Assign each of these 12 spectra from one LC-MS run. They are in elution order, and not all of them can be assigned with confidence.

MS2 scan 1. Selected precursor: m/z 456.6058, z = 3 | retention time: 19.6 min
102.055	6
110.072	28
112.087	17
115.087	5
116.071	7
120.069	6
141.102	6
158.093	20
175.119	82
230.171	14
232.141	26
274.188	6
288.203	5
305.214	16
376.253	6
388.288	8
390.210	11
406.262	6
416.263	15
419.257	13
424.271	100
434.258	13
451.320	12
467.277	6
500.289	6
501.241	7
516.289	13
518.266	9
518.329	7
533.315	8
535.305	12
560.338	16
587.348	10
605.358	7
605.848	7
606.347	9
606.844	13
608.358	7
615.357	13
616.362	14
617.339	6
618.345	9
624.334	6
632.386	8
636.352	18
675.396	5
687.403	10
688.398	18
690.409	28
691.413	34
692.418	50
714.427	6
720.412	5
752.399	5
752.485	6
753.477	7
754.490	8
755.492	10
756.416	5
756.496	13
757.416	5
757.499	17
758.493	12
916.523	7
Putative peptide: [TMTpro]-ETTVVTTRR with an M+1 precursor
Estimated confidence: very strong, 99%
Share of listed intensity explained: 31%
Bond coverage: 6 of 8
Precursor neutral mass: 1366.796 Da (M+1 peak)
Ion assignments:
102.055  immonium E
112.087  immonium R-NH3
158.093  y1-NH3
175.119  y1
305.214  intact tag
406.262  a1
434.258  b1
467.277  y8++
516.289  y4-NH3
533.315  y4
535.305  b2
608.358  a3
615.357  y5-NH3
616.362  y5-NH3 13C
618.345  b3-H2O
632.386  y5
636.352  b3
714.427  y6-NH3
916.523  y8-NH3

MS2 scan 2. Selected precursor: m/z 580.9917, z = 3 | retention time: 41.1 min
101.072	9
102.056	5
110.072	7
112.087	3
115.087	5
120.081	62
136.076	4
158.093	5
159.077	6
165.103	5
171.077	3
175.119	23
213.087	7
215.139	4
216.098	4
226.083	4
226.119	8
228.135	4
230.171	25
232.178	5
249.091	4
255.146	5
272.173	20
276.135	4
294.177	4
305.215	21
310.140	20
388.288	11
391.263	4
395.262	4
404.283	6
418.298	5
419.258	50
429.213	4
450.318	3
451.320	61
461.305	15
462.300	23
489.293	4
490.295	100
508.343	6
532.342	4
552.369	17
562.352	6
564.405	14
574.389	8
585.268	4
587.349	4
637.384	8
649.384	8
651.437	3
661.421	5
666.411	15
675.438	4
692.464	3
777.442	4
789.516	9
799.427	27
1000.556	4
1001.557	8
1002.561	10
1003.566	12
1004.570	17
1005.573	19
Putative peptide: [TMTpro]-NAPPDFQNTK[TMTpro] with an M+1 precursor
Estimated confidence: very strong, 99%
Share of listed intensity explained: 56%
Bond coverage: 7 of 9
Precursor neutral mass: 1739.953 Da (M+1 peak)
Ion assignments:
101.072  immonium Q
120.081  immonium F
213.087  internal-PD
216.098  internal-NT
276.135  internal-FQ
305.215  intact tag
310.140  internal-PPD
391.263  a1
419.258  b1
451.320  y1
462.300  a2
490.295  b2
552.369  y2
585.268  internal-PPDFQ
587.349  b3
649.384  y3-NH3
666.411  y3
777.442  y4-NH3
799.427  b5

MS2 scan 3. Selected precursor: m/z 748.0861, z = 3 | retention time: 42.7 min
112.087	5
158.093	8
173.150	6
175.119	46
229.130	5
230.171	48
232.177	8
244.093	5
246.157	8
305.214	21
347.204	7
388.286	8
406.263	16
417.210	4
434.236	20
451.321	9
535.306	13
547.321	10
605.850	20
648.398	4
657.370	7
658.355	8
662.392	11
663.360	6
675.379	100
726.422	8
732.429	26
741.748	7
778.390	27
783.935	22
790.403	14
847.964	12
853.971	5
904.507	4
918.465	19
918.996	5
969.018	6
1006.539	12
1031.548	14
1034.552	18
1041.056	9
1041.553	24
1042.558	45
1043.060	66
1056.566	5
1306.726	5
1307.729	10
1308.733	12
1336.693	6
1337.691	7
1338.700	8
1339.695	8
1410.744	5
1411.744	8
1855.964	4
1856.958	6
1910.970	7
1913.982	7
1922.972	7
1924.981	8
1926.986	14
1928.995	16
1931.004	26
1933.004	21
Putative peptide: [TMTpro]-TEQDK[TMTpro]LQDQISTAR with an M+1 precursor
Estimated confidence: very strong, 99%
Share of listed intensity explained: 51%
Bond coverage: 13 of 13
Precursor neutral mass: 2241.236 Da (M+1 peak)
Ion assignments:
112.087  immonium R-NH3
158.093  y1-NH3
175.119  y1
229.130  y2-NH3
244.093  internal-QD
246.157  y2
305.214  intact tag
347.204  y3
406.263  b1
417.210  y4-NH3
434.236  y4
535.306  b2
547.321  y5
605.850  b5++
657.370  y6-H2O
658.355  y6-NH3
662.392  b6++
663.360  b3
675.379  y6
726.422  b7++
732.429  y10++
741.748  precursor-H2O+++
778.390  b4
783.935  b8++
790.403  y7
847.964  b9++
853.971  y12++
904.507  b10++
918.465  y8
1031.548  y9

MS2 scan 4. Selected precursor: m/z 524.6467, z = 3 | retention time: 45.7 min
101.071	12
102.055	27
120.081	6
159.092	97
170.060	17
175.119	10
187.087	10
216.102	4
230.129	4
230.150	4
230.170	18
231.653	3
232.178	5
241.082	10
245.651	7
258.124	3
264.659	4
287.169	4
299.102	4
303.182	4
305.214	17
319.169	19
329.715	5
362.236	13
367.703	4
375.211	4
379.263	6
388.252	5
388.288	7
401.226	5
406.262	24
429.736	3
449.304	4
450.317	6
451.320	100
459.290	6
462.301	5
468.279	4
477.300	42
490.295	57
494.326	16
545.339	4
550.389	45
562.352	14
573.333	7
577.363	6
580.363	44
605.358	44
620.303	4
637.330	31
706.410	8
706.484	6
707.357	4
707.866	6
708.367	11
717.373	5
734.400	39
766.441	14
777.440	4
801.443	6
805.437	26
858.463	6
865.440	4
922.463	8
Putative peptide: [TMTpro]-GQM[Oxidation]LDGVVK[TMTpro] with an M+1 precursor
Estimated confidence: very strong, 99%
Share of listed intensity explained: 34%
Bond coverage: 7 of 8
Precursor neutral mass: 1570.918 Da (M+1 peak)
Ion assignments:
101.071  immonium Q
305.214  intact tag
362.236  b1
451.320  y1
459.290  y6-NH3++
462.301  a2
490.295  b2
550.389  y2
573.333  b3-CH4SO
620.303  b3-NH3
637.330  b3
706.484  y4
801.443  b5-CH4SO
858.463  b6-CH4SO
865.440  b5
922.463  b6

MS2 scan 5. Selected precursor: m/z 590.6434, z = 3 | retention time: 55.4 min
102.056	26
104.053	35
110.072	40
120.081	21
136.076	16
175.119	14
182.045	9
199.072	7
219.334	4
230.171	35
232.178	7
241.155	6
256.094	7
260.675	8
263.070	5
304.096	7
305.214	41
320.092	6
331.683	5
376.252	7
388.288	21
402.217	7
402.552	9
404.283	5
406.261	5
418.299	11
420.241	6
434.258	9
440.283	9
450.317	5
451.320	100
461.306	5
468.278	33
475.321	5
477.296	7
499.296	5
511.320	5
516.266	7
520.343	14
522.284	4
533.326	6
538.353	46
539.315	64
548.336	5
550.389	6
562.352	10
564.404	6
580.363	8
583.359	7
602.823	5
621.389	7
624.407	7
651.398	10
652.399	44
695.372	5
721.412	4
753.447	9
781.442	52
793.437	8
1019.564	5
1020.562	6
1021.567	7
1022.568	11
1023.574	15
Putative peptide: [TMTpro]-YALEM[Oxidation]GDMSK[TMTpro] with an M+1 precursor
Estimated confidence: weak, 55%
Not ruled out: [TMTpro]-YALEMGDM[Oxidation]SK[TMTpro] with an M+1 precursor (weak, 45%)
Precursor neutral mass: 1768.908 Da (M+1 peak)
Ion assignments for the leading candidate:
102.056  immonium E
104.053  immonium M
136.076  immonium Y
260.675  y2-H2O++
304.096  internal-GDM
305.214  intact tag
320.092  internal-M[Oxidation]GD
440.283  a1
451.320  y1
468.278  b1
511.320  a2
520.343  y2-H2O
538.353  y2
539.315  b2
624.407  a3
652.399  b3
753.447  a4
781.442  b4

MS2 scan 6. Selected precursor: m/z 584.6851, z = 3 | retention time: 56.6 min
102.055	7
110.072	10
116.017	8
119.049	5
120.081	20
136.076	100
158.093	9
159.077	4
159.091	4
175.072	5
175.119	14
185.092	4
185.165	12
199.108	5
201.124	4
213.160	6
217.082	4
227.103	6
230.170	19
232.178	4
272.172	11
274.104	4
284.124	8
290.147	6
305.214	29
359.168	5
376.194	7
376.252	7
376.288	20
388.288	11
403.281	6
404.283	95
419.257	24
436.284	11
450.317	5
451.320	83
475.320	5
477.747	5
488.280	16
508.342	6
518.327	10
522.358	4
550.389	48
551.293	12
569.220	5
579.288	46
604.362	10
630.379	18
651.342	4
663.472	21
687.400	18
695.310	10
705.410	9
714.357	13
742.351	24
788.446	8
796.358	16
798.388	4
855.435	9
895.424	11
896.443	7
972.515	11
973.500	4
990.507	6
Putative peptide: [TMTpro]-VPEGTN[Deamidated]SVLVK[TMTpro]
Estimated confidence: very strong, 98%
Share of listed intensity explained: 39%
Bond coverage: 8 of 10
Precursor neutral mass: 1751.033 Da
Ion assignments:
102.055  immonium E
274.104  internal-GTN[Deamidated]
284.124  internal-PEG
305.214  intact tag
376.288  a1
404.283  b1
451.320  y1
550.389  y2
630.379  b3
663.472  y3
687.400  b4
788.446  b5
990.507  b7

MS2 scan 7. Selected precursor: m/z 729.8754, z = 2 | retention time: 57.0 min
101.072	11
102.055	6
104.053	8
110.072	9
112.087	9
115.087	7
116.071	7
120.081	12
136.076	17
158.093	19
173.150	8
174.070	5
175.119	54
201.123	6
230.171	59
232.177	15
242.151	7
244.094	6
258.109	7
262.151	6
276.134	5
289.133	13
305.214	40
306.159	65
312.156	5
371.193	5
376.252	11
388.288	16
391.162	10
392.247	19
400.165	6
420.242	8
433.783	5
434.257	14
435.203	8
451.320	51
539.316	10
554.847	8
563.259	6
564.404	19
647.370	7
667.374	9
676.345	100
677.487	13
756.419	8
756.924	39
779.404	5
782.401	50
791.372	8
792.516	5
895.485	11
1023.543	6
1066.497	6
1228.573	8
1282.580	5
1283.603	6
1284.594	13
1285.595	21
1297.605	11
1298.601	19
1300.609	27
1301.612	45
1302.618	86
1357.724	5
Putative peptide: [TMTpro]-SFQDLQEMR with an M+1 precursor
Estimated confidence: very strong, 99%
Share of listed intensity explained: 43%
Bond coverage: 8 of 8
Precursor neutral mass: 1457.736 Da (M+1 peak)
Ion assignments:
101.072  immonium Q
102.055  immonium E
104.053  immonium M
112.087  immonium R-NH3
120.081  immonium F
158.093  y1-NH3
175.119  y1
289.133  y2-NH3
305.214  intact tag
306.159  y2
371.193  internal-LQE
391.162  internal-FQD
392.247  b1
435.203  y3
539.316  b2
563.259  y4
667.374  b3
676.345  y5
782.401  b4
791.372  y6
895.485  b5
1023.543  b6
1066.497  y8

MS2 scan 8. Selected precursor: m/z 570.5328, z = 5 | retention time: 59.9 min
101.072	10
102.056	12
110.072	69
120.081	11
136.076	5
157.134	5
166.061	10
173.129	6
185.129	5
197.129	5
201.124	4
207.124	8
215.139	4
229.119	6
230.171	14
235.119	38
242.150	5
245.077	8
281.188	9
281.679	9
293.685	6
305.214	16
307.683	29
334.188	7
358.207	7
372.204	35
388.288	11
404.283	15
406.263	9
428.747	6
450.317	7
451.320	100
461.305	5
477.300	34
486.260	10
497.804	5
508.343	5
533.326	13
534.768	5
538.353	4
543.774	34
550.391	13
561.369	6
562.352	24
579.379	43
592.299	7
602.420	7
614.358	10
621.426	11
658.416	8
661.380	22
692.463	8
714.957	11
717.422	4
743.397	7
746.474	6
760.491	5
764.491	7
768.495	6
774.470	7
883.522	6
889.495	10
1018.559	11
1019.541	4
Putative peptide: [TMTpro]-TAHEIDDPHVIK[TMTpro]DFAVK[TMTpro] with an M+1 precursor
Estimated confidence: very strong, 99%
Share of listed intensity explained: 62%
Bond coverage: 16 of 16
Precursor neutral mass: 2847.628 Da (M+1 peak)
Ion assignments:
102.056  immonium E
110.072  immonium H
120.081  immonium F
201.124  internal-ID-CO
207.124  internal-PH-CO
229.119  internal-ID
235.119  internal-PH
305.214  intact tag
307.683  b3++
334.188  internal-PHV
372.204  b4++
406.263  b1
428.747  b5++
451.320  y1
477.300  b2
486.260  b6++
534.768  b7-H2O++
543.774  b7++
550.391  y2
592.299  b8++
614.358  b3
621.426  y3
658.416  y6++
714.957  y7++
743.397  b4
760.491  internal-VIK[TMTpro]D
764.491  y8++
768.495  y4
883.522  y5

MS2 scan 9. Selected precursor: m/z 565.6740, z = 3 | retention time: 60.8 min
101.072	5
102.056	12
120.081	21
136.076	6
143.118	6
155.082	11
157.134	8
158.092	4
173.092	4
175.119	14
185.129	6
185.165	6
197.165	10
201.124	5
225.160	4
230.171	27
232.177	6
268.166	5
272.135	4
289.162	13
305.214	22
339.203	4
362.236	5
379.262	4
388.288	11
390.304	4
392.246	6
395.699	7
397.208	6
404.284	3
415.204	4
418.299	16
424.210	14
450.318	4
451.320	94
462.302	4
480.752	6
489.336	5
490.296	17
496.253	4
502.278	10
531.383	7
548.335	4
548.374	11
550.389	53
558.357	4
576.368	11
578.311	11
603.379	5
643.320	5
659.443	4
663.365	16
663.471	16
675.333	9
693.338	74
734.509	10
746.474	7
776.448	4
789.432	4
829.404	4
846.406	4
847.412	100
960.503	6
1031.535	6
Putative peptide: [TMTpro]-SGEDPGLALVK[TMTpro] with an M+1 precursor
Estimated confidence: very strong, 99%
Share of listed intensity explained: 57%
Bond coverage: 8 of 10
Precursor neutral mass: 1694.000 Da (M+1 peak)
Ion assignments:
102.056  immonium E
155.082  internal-PG
157.134  internal-LA-CO
185.129  internal-LA
268.166  internal-PGL
305.214  intact tag
339.203  internal-PGLA
392.246  b1
451.320  y1
550.389  y2
578.311  b3
663.471  y3
675.333  b4-H2O
693.338  b4
734.509  y4
829.404  b6-H2O
847.412  b6
960.503  b7
1031.535  b8

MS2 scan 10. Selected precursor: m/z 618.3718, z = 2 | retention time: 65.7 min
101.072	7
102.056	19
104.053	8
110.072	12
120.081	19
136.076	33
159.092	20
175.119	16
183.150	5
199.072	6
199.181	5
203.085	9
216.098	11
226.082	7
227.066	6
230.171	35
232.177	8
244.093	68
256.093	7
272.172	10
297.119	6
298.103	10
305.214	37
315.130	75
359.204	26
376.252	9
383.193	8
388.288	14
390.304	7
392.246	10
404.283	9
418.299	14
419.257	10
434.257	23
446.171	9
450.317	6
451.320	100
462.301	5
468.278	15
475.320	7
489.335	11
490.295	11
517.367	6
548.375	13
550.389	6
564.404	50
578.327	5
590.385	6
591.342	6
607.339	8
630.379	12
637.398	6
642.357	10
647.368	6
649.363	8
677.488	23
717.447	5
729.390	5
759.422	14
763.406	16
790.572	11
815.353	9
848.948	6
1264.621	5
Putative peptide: NEAMLLLK[TMTpro]
Estimated confidence: very strong, 99%
Share of listed intensity explained: 45%
Bond coverage: 6 of 7
Precursor neutral mass: 1234.729 Da
Ion assignments:
102.056  immonium E
104.053  immonium M
216.098  a2
226.082  b2-H2O
227.066  b2-NH3
244.093  b2
297.119  b3-H2O
298.103  b3-NH3
305.214  intact tag
315.130  b3
446.171  b4
451.320  y1
564.404  y2
677.488  y3
790.572  y4

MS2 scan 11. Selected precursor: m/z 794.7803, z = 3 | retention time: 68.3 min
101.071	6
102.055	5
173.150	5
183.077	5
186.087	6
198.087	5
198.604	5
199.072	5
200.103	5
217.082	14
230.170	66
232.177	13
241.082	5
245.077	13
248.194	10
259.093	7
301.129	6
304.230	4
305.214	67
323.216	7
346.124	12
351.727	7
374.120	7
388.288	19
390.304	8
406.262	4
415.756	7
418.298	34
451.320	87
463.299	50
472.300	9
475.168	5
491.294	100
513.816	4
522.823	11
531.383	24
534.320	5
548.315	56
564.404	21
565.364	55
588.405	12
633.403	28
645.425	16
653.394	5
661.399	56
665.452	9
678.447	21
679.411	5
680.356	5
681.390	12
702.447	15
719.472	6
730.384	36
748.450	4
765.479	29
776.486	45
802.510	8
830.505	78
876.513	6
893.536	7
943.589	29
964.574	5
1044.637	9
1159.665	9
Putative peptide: [TMTpro]-ILGGGQITDEEAQSLNK[TMTpro] with an M+1 precursor
Estimated confidence: very strong, 99%
Share of listed intensity explained: 45%
Bond coverage: 15 of 16
Precursor neutral mass: 2381.319 Da (M+1 peak)
Ion assignments:
101.071  immonium Q
102.055  immonium E
305.214  intact tag
346.124  internal-TDE
374.120  internal-DEE
390.304  a1
418.298  b1
451.320  y1
475.168  internal-TDEE
531.383  b2
565.364  y2
588.405  b3
645.425  b4
678.447  y3
702.447  b5
748.450  y4-NH3
765.479  y4
802.510  a6
830.505  b6
876.513  y5-NH3
893.536  y5
943.589  b7
964.574  y6
1044.637  b8
1159.665  b9

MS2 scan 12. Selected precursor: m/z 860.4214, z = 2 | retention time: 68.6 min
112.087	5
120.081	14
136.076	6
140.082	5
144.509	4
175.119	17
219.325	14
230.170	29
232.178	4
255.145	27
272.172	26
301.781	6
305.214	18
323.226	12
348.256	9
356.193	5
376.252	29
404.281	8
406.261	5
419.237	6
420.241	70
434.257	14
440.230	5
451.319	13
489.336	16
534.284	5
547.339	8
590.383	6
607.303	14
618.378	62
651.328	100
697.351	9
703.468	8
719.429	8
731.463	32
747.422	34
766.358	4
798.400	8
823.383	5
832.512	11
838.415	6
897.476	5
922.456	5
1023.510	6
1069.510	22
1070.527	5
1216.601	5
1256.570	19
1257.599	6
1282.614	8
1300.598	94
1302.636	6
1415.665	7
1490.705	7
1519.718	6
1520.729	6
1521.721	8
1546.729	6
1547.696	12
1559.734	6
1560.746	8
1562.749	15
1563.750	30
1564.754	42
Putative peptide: [TMTpro]-N[Deamidated]GGYTVGDFMTPR
Estimated confidence: very strong, 99%
Share of listed intensity explained: 46%
Bond coverage: 10 of 12
Precursor neutral mass: 1718.828 Da
Ion assignments:
112.087  immonium R-NH3
120.081  immonium F
136.076  immonium Y
175.119  y1
255.145  y2-NH3
272.172  y2
305.214  intact tag
356.193  y3-NH3
420.241  b1
534.284  b3
651.328  y5
697.351  b4
766.358  y6
798.400  b5
823.383  y7
897.476  b6
922.456  y8
1023.510  y9
1069.510  b8
1216.601  b9
1282.614  y12-H2O
1300.598  y12

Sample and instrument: The sample is from Arabidopsis thaliana. Conditions of this sample: material: seedlings; medium: MS solid medium. Proteolysis was carried out with trypsin. MS2 spectra: HCD, acquired on Q Exactive HF.